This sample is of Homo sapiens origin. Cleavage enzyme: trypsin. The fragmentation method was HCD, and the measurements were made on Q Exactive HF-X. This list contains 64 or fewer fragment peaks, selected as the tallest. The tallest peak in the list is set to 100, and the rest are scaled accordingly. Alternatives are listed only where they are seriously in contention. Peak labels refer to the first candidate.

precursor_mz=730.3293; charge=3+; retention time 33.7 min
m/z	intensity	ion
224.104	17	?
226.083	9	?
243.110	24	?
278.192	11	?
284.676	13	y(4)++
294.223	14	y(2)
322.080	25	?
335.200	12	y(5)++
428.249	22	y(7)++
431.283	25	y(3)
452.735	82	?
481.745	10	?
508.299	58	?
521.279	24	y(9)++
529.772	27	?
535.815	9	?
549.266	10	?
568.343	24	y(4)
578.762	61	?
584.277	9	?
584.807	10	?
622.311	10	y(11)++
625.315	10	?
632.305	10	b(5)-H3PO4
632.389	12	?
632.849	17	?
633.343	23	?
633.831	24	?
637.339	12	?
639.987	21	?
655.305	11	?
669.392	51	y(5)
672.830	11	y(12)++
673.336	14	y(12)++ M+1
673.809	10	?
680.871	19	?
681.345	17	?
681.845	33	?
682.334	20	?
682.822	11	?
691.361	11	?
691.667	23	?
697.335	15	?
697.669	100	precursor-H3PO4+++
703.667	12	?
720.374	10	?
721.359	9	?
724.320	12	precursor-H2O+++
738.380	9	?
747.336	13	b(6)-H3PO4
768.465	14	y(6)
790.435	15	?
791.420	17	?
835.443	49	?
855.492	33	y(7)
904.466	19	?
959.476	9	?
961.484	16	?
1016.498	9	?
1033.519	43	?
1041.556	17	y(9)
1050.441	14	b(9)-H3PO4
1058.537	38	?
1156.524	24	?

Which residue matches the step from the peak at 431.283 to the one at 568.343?
It works out to 137.060, which fits histidine (H) (residue mass 137.059).

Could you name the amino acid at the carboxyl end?
Arginine [R].

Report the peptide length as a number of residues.
18 residues long.

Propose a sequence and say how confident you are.
R[+6.0201]EEQT[+79.9663]DTSDGESVTHHIR[+6.0201]
Probability: 98%